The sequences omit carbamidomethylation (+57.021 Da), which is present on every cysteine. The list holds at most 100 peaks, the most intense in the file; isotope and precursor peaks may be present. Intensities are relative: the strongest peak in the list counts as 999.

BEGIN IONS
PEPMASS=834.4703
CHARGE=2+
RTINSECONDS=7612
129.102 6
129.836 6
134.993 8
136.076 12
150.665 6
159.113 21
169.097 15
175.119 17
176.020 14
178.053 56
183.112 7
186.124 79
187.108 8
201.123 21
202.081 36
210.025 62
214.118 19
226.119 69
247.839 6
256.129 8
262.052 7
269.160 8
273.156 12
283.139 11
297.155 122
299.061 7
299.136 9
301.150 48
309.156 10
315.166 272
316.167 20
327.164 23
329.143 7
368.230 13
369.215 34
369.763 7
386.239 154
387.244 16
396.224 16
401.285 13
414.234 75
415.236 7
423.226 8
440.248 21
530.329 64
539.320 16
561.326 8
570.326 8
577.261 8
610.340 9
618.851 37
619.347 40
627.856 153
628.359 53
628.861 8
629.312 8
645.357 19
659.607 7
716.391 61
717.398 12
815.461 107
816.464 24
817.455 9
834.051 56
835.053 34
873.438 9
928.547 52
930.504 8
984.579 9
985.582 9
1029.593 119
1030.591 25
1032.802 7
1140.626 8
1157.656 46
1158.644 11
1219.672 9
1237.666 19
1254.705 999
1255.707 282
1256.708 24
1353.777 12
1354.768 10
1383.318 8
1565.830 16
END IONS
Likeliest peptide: ISNVPQTIVADELLR
Confidence: 0.99
Runners-up: none
Modified residues: none
Elemental formula: C73H126N20O24
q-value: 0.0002
Measured neutral mass: 1666.926 Da
Order taken from the database: I1-S2
Marked peaks: 1254.705 [y11]; 1255.707 [y11 isotope]; 315.166 [b3]; 386.239 [a4]; 627.856 [y11^2]; 297.155 [b3-H2O]; 1029.593 [y9]; 815.461 [y7]; 186.124 [internal-NV-CO]; 414.234 [b4]; 226.119 [internal-PQ]; 530.329 [y4]; 716.391 [y6]; 628.359 [y11^2 isotope]; 928.547 [y8]; 301.150 [internal-SNV]; 1157.656 [y10]; 619.347 [y11-NH3^2]; 618.851 [y11-H2O^2]; 202.081 [internal-SN]; 1030.591 [y9 isotope]; 816.464 [y7 isotope]; 1256.708 [y11 2nd isotope]; 327.164 [internal-PQT]; 440.248 [internal-PQTI]; 201.123 [b2]; 316.167 [b3 isotope]; 214.118 [internal-NV]; 645.357 [y5]; 175.119 [y1]; 539.320 [internal-PQTIV]; 396.224 [b4-H2O]; 387.244 [a4 isotope]; 401.285 [y3]; 717.398 [y6 isotope]; 1353.777 [y12]; 283.139 [internal-SNV-H2O]; 309.156 [internal-PQT-H2O]; 1140.626 [y10-NH3]; 628.861 [y11^2 2nd isotope]; 570.326 [y10-H2O^2]; 415.236 [b4 isotope]; 183.112 [b2-H2O]

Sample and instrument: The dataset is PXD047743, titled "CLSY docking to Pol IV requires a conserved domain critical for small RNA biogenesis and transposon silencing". The sample under study is from Arabidopsis thaliana. Experimental condition: material: flowers, immunoprecipitated. The sample was digested using trypsin. Instrument | Q Exactive.